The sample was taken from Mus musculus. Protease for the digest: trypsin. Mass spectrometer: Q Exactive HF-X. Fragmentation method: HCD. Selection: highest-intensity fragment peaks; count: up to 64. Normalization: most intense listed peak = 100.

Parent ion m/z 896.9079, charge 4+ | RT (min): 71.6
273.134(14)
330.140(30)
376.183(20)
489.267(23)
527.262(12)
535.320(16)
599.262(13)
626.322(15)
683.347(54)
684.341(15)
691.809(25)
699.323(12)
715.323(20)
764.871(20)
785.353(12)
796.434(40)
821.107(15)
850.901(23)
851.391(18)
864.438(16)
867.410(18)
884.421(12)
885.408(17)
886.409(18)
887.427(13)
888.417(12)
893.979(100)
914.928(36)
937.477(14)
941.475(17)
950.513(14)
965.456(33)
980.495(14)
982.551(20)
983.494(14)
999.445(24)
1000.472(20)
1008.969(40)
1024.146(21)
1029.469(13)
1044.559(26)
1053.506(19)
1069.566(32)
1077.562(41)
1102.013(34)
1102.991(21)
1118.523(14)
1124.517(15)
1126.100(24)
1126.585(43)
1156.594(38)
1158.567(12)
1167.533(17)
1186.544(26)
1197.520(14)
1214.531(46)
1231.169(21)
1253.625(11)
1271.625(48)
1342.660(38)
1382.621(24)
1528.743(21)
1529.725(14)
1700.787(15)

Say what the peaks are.
m/z 376.183: y4
m/z 489.267: y5 +L
m/z 626.322: y6 +H
m/z 683.347: y7 +G
m/z 796.434: y8 +L
m/z 1069.566: y11 +SSV
m/z 1156.594: y12 +S
m/z 1271.625: y13 +D
m/z 1342.660: y14 +A
m/z 1528.743: y15 +W
m/z 764.871: y15²⁺
m/z 1700.787: y17 +GD
m/z 850.901: y17²⁺
m/z 886.409: y18²⁺ +A
m/z 914.928: y19²⁺ +G
m/z 965.456: y20²⁺ +T
m/z 1008.969: y21²⁺ +S
m/z 1102.013: y22²⁺ +W
m/z 330.140: b3 +SQN
m/z 1214.531: b11
m/z 1382.621: b13 +PA
m/z 691.809: b13²⁺
m/z 1253.625: y13-H2O
m/z 1197.520: b11-NH3
m/z 599.262: b11-NH3²⁺
m/z 1186.544: a11

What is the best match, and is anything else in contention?
SQNWGDGQRANPAWSTGAGDWADSSSVLGHLGDGK [99%]